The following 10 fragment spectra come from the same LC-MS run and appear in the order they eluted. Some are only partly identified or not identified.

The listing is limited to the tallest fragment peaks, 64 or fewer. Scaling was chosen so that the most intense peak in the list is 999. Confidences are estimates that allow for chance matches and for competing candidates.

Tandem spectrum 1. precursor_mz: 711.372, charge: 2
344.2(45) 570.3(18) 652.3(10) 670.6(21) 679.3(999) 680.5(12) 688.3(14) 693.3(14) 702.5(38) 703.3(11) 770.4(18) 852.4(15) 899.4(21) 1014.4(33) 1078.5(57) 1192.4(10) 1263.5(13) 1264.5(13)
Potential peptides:
1. [+229.1629]-NPEAEEM[+15.9949]K[+229.1629], 0.90
Modified residues: a TMT 6/10/11-plex tag on the N-terminus, oxidation on M7 and a TMT 6/10/11-plex tag on K8
Chemical formula: C54[13C]8H102N12[15N]2O21S
Protein match: CUE domain-containing protein 2 (CUEDC2, Q9H467)
What each peak is: 344.2 is b1, 570.3 is b3, 652.3 is y3, 702.5 is p-H2O 2+, 770.4 is b5, 899.4 is b6, 1078.5 is y7

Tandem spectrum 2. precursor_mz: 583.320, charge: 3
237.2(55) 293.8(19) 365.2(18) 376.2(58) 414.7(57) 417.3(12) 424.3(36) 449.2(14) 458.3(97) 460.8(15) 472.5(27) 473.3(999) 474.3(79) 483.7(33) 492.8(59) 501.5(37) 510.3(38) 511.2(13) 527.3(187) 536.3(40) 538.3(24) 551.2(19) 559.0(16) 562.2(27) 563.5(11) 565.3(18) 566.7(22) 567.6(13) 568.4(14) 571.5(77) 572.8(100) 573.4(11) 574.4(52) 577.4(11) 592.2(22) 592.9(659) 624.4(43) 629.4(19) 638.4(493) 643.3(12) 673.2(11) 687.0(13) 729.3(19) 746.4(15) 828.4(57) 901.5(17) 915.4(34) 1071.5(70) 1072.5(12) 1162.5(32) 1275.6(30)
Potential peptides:
1. [+229.1629]-QQNEVSSC[+57.0215]IPK[+229.1629], 0.99
Modified residues: a TMT 6/10/11-plex tag on the N-terminus, carbamidomethylation on C8 and a TMT 6/10/11-plex tag on K11
Chemical formula: C68[13C]8H128N18[15N]2O24S
Protein match: HAUS augmin-like complex subunit 2 (HAUS2, Q9NVX0)
What each peak is: 237.2 is y2 2+, 376.2 is y1, 414.7 is b5 2+, 458.3 is b6 2+ or a2, 473.3 is y2, 474.3 is y2 M+1, 492.8 is b7-H2O 2+, 510.3 is y7 2+, 572.8 is b8-H2O 2+, 638.4 is b9 2+, 828.4 is b5, 915.4 is b6, 1162.5 is b8, 1275.6 is b9

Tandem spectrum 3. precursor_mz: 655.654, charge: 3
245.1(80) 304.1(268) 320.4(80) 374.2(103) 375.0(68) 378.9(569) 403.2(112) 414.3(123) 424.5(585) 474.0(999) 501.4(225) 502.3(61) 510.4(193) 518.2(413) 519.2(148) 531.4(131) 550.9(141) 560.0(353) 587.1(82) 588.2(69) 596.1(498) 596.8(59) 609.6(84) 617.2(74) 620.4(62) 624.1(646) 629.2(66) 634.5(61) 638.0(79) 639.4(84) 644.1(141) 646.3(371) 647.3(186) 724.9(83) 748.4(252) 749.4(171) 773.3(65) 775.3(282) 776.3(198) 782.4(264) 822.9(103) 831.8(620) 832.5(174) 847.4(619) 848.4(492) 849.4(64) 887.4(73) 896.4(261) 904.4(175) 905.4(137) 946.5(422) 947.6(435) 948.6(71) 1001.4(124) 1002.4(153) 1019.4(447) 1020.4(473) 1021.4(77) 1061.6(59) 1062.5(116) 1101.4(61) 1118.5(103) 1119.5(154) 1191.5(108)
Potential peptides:
1. [+229.1629]-ALSSC[+57.0215]VVDEEQDVER, 0.99
Modified residues: a TMT 6/10/11-plex tag on the N-terminus and carbamidomethylation on C5
Chemical formula: C77[13C]4H134N21[15N]O32S
Protein match: DNA repair and recombination protein RAD54-like (RAD54L, Q92698)
What each peak is: 304.1 is y2, 403.2 is y3, 414.3 is b2, 424.5 is b6 2+, 474.0 is b7 2+, 501.4 is b3 or y8-H2O 2+, 510.4 is y8 2+, 518.2 is y4, 519.2 is y4 M+1, 531.4 is b8 2+, 550.9 is y9-H2O 2+, 560.0 is y9 2+, 596.1 is b9 2+, 609.6 is y10 2+, 629.2 is y5-NH3, 646.3 is y5, 647.3 is y5 M+1, 748.4 is b5, 775.3 is y6, 831.8 is b13 2+, 847.4 is b6, 896.4 is b14 2+, 904.4 is y7, 946.5 is b7, 1001.4 is y8-H2O, 1002.4 is y8-NH3, 1019.4 is y8, 1061.6 is b8, 1101.4 is y9-NH3, 1118.5 is y9

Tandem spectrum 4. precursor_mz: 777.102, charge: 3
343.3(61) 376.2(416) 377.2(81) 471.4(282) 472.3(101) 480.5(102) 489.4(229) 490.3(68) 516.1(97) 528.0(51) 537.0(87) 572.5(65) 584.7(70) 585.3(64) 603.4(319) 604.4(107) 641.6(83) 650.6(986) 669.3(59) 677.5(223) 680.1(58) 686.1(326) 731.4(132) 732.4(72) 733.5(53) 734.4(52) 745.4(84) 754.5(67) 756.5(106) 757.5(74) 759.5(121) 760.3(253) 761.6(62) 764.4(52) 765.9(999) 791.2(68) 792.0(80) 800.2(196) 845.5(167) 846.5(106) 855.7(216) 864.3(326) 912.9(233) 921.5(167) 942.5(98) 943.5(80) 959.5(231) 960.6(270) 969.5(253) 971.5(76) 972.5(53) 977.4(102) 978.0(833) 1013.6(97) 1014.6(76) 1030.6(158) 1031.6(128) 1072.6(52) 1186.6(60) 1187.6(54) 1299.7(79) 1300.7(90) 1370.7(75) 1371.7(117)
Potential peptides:
1. [+229.1629]-LQPTSSQTNLANNQNLK[+229.1629], 0.99
Modified residues: a TMT 6/10/11-plex tag on the N-terminus and a TMT 6/10/11-plex tag on K17
Chemical formula: C93[13C]8H171N27[15N]2O33
Protein match: Isoform 3 of Serine-rich coiled-coil domain-containing protein 2 (CCSER2, Q9H7U1-3)
What each peak is: 343.3 is b1, 376.2 is y1, 377.2 is y1 M+1, 471.4 is b2 or y2-H2O, 480.5 is y6 2+, 489.4 is y2, 490.3 is y2 M+1, 516.1 is y7 2+, 528.0 is b8-H2O 2+, 537.0 is b8 2+, 572.5 is y8 2+, 603.4 is y3, 604.4 is y3 M+1, 650.6 is b10 2+, 669.3 is b4, 680.1 is y10 2+, 686.1 is b11 2+, 731.4 is y4, 732.4 is y4 M+1, 756.5 is b5, 800.2 is b13 2+, 845.5 is y5, 846.5 is y5 M+1, 864.3 is b14 2+, 942.5 is y6-NH3, 959.5 is y6, 971.5 is b7, 972.5 is b7 M+1, 977.4 is b16 2+, 1013.6 is y7-NH3, 1014.6 is y7-NH3 M+1, 1030.6 is y7, 1031.6 is y7 M+1, 1072.6 is b8, 1186.6 is b9, 1187.6 is b9 M+1, 1299.7 is b10, 1370.7 is b11

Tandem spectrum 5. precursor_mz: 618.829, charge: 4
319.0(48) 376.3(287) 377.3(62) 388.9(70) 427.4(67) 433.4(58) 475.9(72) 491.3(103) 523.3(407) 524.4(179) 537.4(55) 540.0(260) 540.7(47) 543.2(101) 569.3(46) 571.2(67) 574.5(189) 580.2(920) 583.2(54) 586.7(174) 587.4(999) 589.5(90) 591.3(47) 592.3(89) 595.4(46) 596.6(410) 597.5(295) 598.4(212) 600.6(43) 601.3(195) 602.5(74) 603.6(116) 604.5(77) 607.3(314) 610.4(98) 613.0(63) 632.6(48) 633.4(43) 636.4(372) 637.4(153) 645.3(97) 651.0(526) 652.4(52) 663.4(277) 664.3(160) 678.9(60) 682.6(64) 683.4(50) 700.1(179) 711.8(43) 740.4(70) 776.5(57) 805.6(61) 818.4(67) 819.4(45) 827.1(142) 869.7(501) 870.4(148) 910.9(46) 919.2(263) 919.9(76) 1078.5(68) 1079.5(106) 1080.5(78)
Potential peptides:
1. [+229.1629]-HC[+57.0215]LTHIC[+57.0215]QDTNQVLFK[+229.1629], 0.80
What each peak is: 376.3 is y1, 377.3 is y1 M+1, 523.3 is y2, 524.4 is y2 M+1, 540.0 is y7 2+, 580.2 is b12 3+, 636.4 is y3, 637.4 is y3 M+1, 651.0 is b14 3+, 805.6 is b11 2+, 869.7 is b12 2+, 919.2 is b13 2+, 1078.5 is y7

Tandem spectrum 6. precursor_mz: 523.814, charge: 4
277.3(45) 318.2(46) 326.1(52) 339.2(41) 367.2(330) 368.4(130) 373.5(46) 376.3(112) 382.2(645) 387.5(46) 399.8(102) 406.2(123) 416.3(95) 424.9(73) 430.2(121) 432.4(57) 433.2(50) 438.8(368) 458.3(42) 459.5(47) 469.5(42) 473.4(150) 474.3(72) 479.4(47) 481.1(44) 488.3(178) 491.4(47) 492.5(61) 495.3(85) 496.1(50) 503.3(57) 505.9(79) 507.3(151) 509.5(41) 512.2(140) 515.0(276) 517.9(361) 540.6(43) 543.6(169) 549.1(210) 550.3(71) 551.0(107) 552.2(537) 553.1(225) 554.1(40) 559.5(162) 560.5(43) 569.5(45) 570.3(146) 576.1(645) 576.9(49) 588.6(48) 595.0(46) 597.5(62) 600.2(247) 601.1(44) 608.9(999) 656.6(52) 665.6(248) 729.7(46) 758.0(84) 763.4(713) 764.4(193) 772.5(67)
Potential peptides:
1. [+229.1629]-HPNGQIVQLLPLHQLR, 0.99
Modified residues: a TMT 6/10/11-plex tag on the N-terminus
Chemical formula: C92[13C]4H159N28[15N]O23
Protein match: MAX gene-associated protein (MGA, Q8IWI9)
What each peak is: 339.2 is a1, 367.2 is b1, 382.2 is b5 2+ or y6 2+, 416.3 is y3, 438.8 is b6 2+ or y7 2+, 488.3 is b7 2+, 495.3 is y8 2+, 552.2 is b8 2+, 559.5 is y9 2+, 576.1 is y15 3+, 608.9 is y10 2+ or b9 2+, 665.6 is y11 2+ or b10 2+, 758.0 is y13 2+, 763.4 is y6, 764.4 is y6 M+1

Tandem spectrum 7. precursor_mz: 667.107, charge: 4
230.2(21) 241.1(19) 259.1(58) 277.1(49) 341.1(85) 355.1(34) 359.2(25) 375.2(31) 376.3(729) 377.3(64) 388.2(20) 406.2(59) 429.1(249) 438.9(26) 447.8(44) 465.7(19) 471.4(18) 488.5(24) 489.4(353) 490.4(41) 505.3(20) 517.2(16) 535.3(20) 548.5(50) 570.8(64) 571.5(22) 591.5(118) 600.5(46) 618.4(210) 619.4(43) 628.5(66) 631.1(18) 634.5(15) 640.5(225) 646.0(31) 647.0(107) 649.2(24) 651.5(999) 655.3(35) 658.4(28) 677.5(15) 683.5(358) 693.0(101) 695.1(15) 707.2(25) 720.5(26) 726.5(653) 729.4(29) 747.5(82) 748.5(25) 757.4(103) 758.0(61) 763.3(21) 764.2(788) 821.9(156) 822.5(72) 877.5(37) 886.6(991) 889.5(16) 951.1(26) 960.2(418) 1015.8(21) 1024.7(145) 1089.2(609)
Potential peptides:
1. [+229.1629]-K[+229.1629]IDDPIDEEEEFEELK[+229.1629], 0.99
Modified residues: a TMT 6/10/11-plex tag on the N-terminus, a TMT 6/10/11-plex tag on K1 and a TMT 6/10/11-plex tag on K16
Chemical formula: C110[13C]12H192N21[15N]3O41
Protein match: PH-interacting protein (PHIP, Q8WWQ0)
What each peak is: 376.3 is y1, 377.3 is y1 M+1, 447.8 is y5 2+, 489.4 is y2, 490.4 is y2 M+1, 570.8 is b6 2+, 600.5 is y3-H2O, 618.4 is y3, 619.4 is y3 M+1, 628.5 is b7 2+, 693.0 is b8 2+, 729.4 is y4-H2O, 747.5 is y4, 748.5 is y4 M+1, 757.4 is b9 2+, 763.3 is y10 2+, 821.9 is b10 2+, 886.6 is b11 2+, 960.2 is b12 2+, 1024.7 is b13 2+, 1089.2 is b14 2+

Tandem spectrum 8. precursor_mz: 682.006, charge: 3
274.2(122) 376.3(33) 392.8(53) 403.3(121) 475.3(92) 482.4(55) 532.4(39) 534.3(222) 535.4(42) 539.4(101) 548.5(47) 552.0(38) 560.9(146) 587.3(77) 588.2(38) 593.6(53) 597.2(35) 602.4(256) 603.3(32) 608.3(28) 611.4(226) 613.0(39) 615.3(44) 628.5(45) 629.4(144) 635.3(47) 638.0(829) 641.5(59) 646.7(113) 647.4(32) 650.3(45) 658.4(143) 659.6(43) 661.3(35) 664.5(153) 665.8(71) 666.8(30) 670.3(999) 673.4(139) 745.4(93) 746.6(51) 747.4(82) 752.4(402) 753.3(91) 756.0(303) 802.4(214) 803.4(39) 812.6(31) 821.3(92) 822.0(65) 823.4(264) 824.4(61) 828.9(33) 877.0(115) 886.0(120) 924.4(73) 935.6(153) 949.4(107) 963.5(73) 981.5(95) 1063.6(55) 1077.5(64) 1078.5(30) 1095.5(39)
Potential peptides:
1. [+229.1629]-DIEASGFNGTAAFMEVR, 0.99
Modified residues: a TMT 6/10/11-plex tag on the N-terminus
Chemical formula: C86[13C]4H139N22[15N]O29S
Protein match: Rho GTPase-activating protein 30 (ARHGAP30, Q7Z6I6)
What each peak is: 274.2 is y2, 403.3 is y3, 475.3 is b7 2+, 532.4 is b8 2+, 534.3 is y4, 535.4 is y4 M+1, 539.4 is y10-H2O 2+, 548.5 is y10 2+, 560.9 is b9 2+, 587.3 is b3, 588.2 is b3 M+1, 602.4 is b10-H2O 2+, 611.4 is b10 2+, 638.0 is b11-H2O 2+, 646.7 is b11 2+, 650.3 is y12 2+, 658.4 is b4, 673.4 is b12-H2O 2+, 745.4 is b5, 746.6 is b5 M+1, 752.4 is y6, 753.3 is y6 M+1, 756.0 is b13 2+, 802.4 is b6, 803.4 is b6 M+1, 821.3 is b14 2+, 823.4 is y7, 824.4 is y7 M+1, 877.0 is b15-H2O 2+, 886.0 is b15 2+, 924.4 is y8, 935.6 is b16 2+, 949.4 is b7, 963.5 is y9-H2O, 981.5 is y9, 1063.6 is b8, 1077.5 is y10-H2O, 1095.5 is y10

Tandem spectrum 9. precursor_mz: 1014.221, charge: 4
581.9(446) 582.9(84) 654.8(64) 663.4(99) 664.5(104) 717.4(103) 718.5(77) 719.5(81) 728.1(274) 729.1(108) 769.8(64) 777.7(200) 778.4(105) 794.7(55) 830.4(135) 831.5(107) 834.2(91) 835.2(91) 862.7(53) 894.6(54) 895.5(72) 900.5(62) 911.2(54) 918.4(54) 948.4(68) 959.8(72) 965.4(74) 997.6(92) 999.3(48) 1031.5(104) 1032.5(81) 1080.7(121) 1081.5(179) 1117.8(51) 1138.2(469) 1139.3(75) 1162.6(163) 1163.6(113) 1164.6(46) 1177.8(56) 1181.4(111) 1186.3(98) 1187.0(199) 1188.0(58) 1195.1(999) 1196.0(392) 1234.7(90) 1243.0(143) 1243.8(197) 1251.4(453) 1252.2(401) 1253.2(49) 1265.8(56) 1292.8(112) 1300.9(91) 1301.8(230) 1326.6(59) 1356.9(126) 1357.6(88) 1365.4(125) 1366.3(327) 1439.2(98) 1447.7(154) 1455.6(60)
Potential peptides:
1. [+229.1629]-AMNGNLSNMYEVLNNNEESLTC[+57.0215]GIEQHTGENVSR, 0.90
Modified residues: a TMT 6/10/11-plex tag on the N-terminus and carbamidomethylation on C22
Chemical formula: C162[13C]4H266N49[15N]O62S3
Protein match: Magnesium transporter NIPA2 (NIPA2, Q8N8Q9)
What each peak is: 581.9 is b9 2+, 717.4 is b5, 830.4 is b6, 894.6 is y16 2+, 900.5 is b7-NH3, 1031.5 is b8, 1032.5 is b8 M+1, 1080.7 is y19 2+, 1162.6 is b9, 1163.6 is b9 M+1, 1177.8 is b19 2+, 1251.4 is y22 2+, 1300.9 is y23 2+, 1326.6 is y12, 1365.4 is y24 2+

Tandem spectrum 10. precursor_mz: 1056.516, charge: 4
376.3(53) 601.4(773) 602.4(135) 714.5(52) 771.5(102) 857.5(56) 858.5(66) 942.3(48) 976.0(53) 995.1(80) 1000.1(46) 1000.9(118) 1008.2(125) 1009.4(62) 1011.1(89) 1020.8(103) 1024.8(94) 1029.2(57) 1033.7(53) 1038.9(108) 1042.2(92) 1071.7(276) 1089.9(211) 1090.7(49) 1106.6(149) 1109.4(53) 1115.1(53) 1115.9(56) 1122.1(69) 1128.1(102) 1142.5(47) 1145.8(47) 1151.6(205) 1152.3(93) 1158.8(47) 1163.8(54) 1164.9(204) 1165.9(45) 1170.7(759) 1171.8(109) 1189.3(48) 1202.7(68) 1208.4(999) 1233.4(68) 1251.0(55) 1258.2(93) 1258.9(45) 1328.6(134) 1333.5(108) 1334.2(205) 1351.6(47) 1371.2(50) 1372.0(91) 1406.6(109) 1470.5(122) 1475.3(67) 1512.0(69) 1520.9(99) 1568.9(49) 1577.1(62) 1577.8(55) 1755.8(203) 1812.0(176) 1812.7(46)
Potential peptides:
1. [+42.0106]-ATEHVNGNGTEEPMDTTSAVIHSENFQTLLDAGLPQK[+229.1629], 0.90
Modified residues: acetylation on the N-terminus and a TMT 6/10/11-plex tag on K37
Chemical formula: C177[13C]4H285N48[15N]O65S
Protein match: Heterogeneous nuclear ribonucleoprotein Q (SYNCRIP, O60506)
What each peak is: 376.3 is y1, 601.4 is y3, 602.4 is y3 M+1, 714.5 is y4, 771.5 is y5, 1024.8 is y26 3+, 1089.9 is b21-H2O 2+ or b30 3+, 1128.1 is b31 3+, 1151.6 is b32 3+, 1152.3 is b11, 1170.7 is b33 3+, 1208.4 is b34 3+, 1470.5 is b27 2+, 1520.9 is b28 2+, 1577.1 is b29 2+, 1812.0 is b34 2+

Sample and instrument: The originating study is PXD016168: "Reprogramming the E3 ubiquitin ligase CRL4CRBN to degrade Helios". Sample origin: Homo sapiens. Sample details: run type: fraction series; strain: Jurkat; material: cells; health: T-cell acute lymphoblastic leukemia cell line; time: 4 hours; tmt channels: vehicle (DMSO) x3, ALV1 1 µM, ALV2 1 µM; fraction: 2. Proteins were digested with trypsin. Acquisition: CID on Orbitrap Fusion Lumos. Fragment masses are of low resolution, good to about 0.5 m/z.